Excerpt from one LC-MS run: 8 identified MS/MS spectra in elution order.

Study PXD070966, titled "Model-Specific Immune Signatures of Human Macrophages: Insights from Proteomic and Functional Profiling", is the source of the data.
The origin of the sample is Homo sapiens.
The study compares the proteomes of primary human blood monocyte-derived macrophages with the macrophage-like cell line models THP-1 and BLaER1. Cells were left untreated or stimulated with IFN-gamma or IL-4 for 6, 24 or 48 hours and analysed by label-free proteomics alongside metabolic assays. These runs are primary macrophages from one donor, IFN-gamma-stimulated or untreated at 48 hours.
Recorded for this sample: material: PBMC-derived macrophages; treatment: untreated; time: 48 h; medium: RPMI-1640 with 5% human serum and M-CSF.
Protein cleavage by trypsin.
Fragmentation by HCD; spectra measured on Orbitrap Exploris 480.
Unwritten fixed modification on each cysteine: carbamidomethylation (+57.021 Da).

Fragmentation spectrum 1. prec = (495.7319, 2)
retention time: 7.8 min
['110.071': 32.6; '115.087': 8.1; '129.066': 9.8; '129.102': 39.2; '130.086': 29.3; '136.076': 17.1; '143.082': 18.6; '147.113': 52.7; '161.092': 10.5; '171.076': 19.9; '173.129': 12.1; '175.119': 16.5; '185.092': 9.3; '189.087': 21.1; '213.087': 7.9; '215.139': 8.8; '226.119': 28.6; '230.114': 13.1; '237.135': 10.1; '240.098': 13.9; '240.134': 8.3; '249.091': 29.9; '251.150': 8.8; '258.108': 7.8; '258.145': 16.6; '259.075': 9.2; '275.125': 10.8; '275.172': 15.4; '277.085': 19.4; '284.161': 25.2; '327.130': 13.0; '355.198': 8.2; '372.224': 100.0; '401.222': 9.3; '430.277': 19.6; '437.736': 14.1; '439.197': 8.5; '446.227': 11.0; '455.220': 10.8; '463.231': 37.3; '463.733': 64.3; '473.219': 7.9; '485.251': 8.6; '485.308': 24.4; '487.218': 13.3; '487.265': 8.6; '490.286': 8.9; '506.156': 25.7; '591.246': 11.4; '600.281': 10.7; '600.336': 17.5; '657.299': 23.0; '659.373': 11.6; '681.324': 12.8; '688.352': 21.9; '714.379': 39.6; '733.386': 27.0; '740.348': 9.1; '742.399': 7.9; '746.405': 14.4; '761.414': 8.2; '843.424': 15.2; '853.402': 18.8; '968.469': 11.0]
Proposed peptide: M[Oxidation]ENDLPQK
Estimated confidence: almost certain
Monoisotopic mass: 989.4488 Da; Protein match: Lymphocyte function-associated antigen 3 (CD58, P19256); Observed mass: 989.449 Da
Identified fragments: y1 (147.113); y2 (275.172); y3 (372.224); y4 (485.308); y5 (600.336); y6 (714.379); y7 (843.424); b2 (277.085); b4 (506.156); y1-H2O (129.102); y1-NH3 (130.086); y2-NH3 (258.145); y3-NH3 (355.198); b2-CH4SO (213.087); b2-H2O (259.075); b3-CH4SO (327.130); a2 (249.091); precursor-CH4SO++ (463.733); precursor-NH3++ (487.218)

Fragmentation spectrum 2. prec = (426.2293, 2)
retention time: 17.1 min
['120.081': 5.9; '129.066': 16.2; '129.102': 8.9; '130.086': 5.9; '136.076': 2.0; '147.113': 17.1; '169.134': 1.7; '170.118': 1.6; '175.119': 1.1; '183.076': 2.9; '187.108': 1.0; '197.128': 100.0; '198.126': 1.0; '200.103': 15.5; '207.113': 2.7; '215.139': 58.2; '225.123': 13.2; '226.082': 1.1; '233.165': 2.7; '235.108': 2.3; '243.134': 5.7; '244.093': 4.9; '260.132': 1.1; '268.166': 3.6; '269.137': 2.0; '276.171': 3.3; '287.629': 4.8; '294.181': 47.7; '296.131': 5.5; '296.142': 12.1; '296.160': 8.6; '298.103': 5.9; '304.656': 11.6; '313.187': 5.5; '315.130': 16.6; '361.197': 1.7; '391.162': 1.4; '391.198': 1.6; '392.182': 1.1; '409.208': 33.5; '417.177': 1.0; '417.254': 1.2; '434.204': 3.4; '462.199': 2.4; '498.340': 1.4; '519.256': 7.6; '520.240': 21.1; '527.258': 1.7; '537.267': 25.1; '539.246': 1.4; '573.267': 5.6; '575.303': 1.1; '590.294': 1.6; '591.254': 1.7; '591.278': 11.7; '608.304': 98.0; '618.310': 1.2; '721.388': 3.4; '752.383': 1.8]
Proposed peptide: VDVVYEK
Estimated confidence: highly likely
Monoisotopic mass: 850.4436 Da; Protein match: Integrin alpha-L (ITGAL, P20701); Observed mass: 850.444 Da
Identified fragments: y1 (147.113); y6 (752.383); y1-H2O (129.102); y1-NH3 (130.086); b3-H2O (296.160); a2 (187.108); imm Y (136.076)
Probable second peptide in the scan: EIAQDFK, charge 2, m/z 425.72; its peaks: b2 (243.134); y2 (294.181); y3 (409.208); y4 (537.267); y5 (608.304); y6 (721.388)

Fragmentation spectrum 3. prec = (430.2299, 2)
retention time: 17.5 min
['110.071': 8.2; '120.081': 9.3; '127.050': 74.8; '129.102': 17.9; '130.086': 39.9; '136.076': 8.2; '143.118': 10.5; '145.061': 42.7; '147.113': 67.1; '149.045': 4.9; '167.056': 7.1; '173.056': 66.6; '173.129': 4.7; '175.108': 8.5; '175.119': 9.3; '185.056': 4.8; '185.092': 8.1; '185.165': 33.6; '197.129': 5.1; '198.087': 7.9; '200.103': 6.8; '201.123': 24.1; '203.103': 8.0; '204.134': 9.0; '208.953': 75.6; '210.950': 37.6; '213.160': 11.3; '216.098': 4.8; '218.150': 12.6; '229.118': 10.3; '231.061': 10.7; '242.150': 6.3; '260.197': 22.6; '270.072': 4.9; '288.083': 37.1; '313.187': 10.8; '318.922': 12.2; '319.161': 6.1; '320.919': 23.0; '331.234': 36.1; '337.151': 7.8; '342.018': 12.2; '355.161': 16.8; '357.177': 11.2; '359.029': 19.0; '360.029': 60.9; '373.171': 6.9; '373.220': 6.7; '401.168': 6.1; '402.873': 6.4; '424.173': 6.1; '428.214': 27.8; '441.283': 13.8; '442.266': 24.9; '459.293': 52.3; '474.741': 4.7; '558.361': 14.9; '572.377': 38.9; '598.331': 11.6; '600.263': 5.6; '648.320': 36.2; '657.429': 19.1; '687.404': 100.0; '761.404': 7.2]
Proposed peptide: GDDLQAIK
Estimated confidence: almost certain
Monoisotopic mass: 858.4447 Da; Observed mass: 858.445 Da
Identified fragments: y1 (147.113); y2 (260.197); y3 (331.234); y4 (459.293); y5 (572.377); y6 (687.404); b2 (173.056); b3 (288.083); b4 (401.168); b6 (600.263); y1-H2O (129.102); y1-NH3 (130.086); y4-H2O (441.283); y4-NH3 (442.266); b3-H2O (270.072); a2 (145.061); a4 (373.171); int. QA (200.103); int. DL-CO (201.123); int. DL (229.118); int. DD (231.061); int. LQ (242.150); int. LQA (313.187); int. DLQ (357.177); int. DLQA (428.214)

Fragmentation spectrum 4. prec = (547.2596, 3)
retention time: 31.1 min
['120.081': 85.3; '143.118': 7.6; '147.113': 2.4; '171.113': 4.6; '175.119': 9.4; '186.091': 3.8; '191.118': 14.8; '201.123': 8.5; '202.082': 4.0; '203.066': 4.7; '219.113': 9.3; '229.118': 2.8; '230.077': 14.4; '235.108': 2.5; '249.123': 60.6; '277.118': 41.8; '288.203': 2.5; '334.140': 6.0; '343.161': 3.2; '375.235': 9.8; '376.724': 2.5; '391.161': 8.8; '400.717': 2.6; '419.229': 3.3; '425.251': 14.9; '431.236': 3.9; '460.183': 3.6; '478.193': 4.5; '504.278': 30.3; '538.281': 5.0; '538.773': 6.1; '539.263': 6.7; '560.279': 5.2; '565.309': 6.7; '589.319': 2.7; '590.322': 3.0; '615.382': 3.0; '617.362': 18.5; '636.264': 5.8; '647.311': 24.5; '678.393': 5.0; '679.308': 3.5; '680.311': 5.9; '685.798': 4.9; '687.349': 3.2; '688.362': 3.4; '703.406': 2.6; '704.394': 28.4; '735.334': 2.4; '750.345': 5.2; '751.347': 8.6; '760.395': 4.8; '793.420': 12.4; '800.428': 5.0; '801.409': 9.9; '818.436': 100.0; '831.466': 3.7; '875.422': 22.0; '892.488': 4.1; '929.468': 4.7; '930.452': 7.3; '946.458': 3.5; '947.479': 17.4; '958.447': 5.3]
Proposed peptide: GLVVDM[Oxidation]DGFEEERK
Estimated confidence: highly likely
Monoisotopic mass: 1638.7559 Da; Protein match: Alanine--tRNA ligase, cytoplasmic (AARS1, P49588); Observed mass: 1638.757 Da
Identified fragments: y1 (147.113); y10++ (636.264); y11++ (685.798); y12++ (735.334); b2 (171.113); a2 (143.118); imm F (120.081)

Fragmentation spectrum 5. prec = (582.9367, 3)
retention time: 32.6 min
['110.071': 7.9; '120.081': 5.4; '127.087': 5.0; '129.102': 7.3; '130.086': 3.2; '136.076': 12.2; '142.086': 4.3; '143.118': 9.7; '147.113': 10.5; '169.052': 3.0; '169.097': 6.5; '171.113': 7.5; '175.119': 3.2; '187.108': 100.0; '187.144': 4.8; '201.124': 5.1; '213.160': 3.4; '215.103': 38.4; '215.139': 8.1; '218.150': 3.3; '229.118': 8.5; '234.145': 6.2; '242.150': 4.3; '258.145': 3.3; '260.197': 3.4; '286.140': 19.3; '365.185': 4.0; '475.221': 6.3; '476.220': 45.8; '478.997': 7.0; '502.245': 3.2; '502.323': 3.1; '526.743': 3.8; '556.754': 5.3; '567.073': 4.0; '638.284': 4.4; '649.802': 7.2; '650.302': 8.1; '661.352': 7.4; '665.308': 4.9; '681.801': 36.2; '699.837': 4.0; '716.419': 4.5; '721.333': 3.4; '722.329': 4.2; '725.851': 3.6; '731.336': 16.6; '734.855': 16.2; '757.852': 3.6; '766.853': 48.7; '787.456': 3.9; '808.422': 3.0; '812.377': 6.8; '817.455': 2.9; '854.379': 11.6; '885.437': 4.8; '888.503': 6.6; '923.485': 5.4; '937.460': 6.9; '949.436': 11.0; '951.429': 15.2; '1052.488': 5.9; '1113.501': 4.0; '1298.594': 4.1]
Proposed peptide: DVAVSYYHFYHM[Oxidation]AK
Estimated confidence: almost certain
Monoisotopic mass: 1745.7872 Da; Observed mass: 1745.788 Da
Identified fragments: y1 (147.113); y2 (218.150); y3 (365.185); y4 (502.245); y5 (665.308); y6 (812.377); y7 (949.436); y7++ (475.221); y8++ (556.754); y9++ (638.284); y10++ (681.801); y11++ (731.336); y12++ (766.853); b2 (215.103); b3 (286.140); y1-H2O (129.102); y1-NH3 (130.086); y2-NH3 (201.124); y7-CH4SO (885.437); y10-CH4SO (1298.594); y10-CH4SO++ (649.802); y11-H2O++ (722.329); y12-CH4SO++ (734.855); y12-H2O++ (757.852); a2 (187.108); a3 (258.145); int. VA-CO (143.118); int. VA (171.113); imm H (110.071); imm F (120.081); imm Y (136.076); y10-CH4SO++ iso1 (650.302)

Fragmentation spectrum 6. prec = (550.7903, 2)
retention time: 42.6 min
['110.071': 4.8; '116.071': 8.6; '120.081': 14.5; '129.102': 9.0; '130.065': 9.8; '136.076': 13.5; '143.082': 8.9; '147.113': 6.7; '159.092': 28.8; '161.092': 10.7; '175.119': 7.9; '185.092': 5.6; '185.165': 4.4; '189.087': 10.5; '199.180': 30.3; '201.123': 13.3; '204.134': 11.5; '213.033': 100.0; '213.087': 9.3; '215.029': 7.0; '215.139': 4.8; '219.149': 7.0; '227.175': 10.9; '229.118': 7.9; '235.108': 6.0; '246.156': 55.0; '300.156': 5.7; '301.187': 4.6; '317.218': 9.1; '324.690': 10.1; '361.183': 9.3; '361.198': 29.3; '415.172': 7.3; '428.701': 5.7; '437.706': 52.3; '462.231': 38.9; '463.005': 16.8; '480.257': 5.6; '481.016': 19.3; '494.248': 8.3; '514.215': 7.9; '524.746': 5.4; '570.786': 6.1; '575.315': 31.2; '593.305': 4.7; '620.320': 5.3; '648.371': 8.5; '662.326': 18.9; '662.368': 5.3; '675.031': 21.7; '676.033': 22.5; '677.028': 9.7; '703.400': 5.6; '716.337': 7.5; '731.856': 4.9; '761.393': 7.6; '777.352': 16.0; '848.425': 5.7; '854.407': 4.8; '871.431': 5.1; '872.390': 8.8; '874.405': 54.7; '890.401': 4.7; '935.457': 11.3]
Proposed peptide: ILPDSVDWR
Estimated confidence: almost certain
Monoisotopic mass: 1099.5662 Da; Protein match: Cathepsin S (CTSS, P25774); Observed mass: 1099.566 Da
Identified fragments: y1 (175.119); y2 (361.198); y5 (662.326); y6 (777.352); y7 (874.405); y7++ (437.706); y8++ (494.248); b2 (227.175); y7-H2O++ (428.701); a2 (199.180); int. PDSVD (514.215); imm W (159.092)

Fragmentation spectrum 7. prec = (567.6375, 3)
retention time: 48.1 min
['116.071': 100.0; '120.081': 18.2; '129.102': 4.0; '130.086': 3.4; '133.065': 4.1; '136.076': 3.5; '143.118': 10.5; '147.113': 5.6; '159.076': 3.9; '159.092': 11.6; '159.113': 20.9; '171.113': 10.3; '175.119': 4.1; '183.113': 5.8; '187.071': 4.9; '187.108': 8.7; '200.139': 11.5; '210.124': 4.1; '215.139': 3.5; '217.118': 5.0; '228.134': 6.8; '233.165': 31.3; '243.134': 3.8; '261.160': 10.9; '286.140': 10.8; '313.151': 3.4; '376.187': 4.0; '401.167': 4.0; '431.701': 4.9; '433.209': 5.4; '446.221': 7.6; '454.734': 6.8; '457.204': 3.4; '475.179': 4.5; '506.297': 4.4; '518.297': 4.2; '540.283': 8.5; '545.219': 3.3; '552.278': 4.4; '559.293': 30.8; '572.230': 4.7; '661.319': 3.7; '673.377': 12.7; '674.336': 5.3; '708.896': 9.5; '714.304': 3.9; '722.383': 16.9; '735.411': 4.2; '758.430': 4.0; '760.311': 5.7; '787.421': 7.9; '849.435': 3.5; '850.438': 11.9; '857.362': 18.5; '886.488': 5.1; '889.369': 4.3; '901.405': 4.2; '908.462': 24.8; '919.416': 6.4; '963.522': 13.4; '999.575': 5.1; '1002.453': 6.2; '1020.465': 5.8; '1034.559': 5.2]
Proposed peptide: SVLEDSALVLQYHAR
Estimated confidence: highly likely
Monoisotopic mass: 1699.8893 Da; Protein match: Torsin-4A (TOR4A, Q9NXH8); Observed mass: 1699.891 Da
Identified fragments: y1 (175.119); y5 (674.336); y6 (787.421); y7 (886.488); y8 (999.575); b2 (187.108); a2 (159.113); imm Y (136.076)

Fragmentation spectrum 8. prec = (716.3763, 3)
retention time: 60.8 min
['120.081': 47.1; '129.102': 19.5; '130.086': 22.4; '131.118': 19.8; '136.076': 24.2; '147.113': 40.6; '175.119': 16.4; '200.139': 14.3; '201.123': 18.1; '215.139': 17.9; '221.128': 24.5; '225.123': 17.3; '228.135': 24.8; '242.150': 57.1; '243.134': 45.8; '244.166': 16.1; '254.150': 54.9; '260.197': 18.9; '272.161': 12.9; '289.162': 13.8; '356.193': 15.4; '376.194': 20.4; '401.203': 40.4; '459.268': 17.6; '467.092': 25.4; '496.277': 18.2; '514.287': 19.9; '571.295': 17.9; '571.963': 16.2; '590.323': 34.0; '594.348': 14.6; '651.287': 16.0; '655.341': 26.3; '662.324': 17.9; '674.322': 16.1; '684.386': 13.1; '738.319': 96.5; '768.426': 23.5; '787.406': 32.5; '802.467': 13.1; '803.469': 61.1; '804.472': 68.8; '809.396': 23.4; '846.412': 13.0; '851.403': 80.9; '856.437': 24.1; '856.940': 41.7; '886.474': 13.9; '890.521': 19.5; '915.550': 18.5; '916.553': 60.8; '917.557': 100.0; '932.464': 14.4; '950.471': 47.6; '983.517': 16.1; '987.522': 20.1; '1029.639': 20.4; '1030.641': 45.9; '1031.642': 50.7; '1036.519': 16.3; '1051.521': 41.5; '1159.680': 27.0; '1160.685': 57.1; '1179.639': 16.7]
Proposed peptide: LQNLDALTNLTVLSM[Oxidation]QSNR
Estimated confidence: almost certain
Monoisotopic mass: 2146.1052 Da; Protein match: Protein phosphatase 1 regulatory subunit 7 (PPP1R7, Q15435); Observed mass: 2146.107 Da
Identified fragments: y1 (175.119); y2 (289.162); y3 (376.194); y5 (651.287); y6 (738.319); y7 (851.403); y8 (950.471); y9 (1051.521); b2 (242.150); b3 (356.193); b6 (655.341); b7 (768.426); b9 (983.517); y6-CH4SO (674.322); y7-CH4SO (787.406); y8-CH4SO (886.474); y8-H2O (932.464); y9-CH4SO (987.522); b2-NH3 (225.123); b11-H2O (1179.639)
Probable second peptide in the scan: GTIEILSDVQLIK, charge 2, m/z 714.92; its peaks: y1 (147.113); y2 (260.197); b3 (272.161); b4 (401.203); b5 (514.287); y7 (802.467); y8 (915.550)